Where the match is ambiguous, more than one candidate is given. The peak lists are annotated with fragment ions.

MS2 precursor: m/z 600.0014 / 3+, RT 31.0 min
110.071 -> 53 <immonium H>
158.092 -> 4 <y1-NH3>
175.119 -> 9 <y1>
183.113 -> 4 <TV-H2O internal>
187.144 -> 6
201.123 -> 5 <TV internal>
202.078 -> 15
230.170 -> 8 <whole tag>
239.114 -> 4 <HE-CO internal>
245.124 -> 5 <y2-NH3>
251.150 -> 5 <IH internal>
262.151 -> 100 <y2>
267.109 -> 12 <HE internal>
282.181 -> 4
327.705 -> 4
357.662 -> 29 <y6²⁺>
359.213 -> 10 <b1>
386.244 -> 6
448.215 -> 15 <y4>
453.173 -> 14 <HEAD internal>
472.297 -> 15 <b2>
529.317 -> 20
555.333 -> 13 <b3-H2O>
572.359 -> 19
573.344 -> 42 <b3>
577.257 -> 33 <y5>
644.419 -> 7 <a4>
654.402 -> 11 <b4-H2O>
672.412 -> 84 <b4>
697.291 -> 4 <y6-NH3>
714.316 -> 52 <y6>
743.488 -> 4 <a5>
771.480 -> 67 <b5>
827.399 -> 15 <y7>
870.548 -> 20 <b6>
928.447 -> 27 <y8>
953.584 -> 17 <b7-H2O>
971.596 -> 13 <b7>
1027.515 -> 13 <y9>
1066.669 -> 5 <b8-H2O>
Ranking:
1. (+229.16)-EITVVVTIHEADSR | 0.99
Molecular formula: C75[13C]4H133N20[15N]O26; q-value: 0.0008; Residues the ladder does not order: A11-D12

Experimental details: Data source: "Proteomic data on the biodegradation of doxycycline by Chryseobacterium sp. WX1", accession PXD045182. The material is from Chryseobacterium sp. P567. Conditions of this sample: strain: WX1; material: cells; time: 24 h; medium: doxycycline degradation medium. Digest: trypsin. Recorded with HCD fragmentation (instrument: Orbitrap Exploris 480).